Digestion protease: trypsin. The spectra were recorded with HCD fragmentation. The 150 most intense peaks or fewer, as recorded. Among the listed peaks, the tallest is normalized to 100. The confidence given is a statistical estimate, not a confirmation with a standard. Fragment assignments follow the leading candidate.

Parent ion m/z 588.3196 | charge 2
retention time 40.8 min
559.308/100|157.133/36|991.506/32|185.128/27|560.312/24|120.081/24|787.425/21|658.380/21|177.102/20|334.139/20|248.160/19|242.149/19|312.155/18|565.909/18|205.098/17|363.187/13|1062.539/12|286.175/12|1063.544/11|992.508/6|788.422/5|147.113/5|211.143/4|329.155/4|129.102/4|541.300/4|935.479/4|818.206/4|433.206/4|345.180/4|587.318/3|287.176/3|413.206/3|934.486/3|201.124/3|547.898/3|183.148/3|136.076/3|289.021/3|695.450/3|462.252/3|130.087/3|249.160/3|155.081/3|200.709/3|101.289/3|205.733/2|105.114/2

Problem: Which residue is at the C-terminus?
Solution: That is lysine (K).

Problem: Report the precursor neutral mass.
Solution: (m/z − 1.00728) × 2 = 1174.625 Da.

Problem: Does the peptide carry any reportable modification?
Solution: No, nothing to report.

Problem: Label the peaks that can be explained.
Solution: y1 +K at 147.113, y2 +T at 248.160, y3 +D at 363.187, y4 +V at 462.252, y5 +P at 559.308, y6 +V at 658.380, y7 +E at 787.425, y8 +F at 934.486, y9 +G at 991.506, y10 +A at 1062.539, b2 +LA at 185.128, b3 +G at 242.149, y1-H2O at 129.102, y1-NH3 at 130.087, y3-H2O at 345.180, y5-H2O at 541.300, a2 at 157.133, internal GF-CO at 177.102, internal GF at 205.098, internal PVD at 312.155, internal GFE at 334.139, internal GFEV at 433.206, Imm-F at 120.081, y5 13C at 560.312, y7 13C at 788.422, y9 13C at 992.508, y10 13C at 1063.544

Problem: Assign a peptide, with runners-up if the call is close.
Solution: LAGFEVPVDTK
Reliability: 0.99

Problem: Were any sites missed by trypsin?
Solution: None were missed.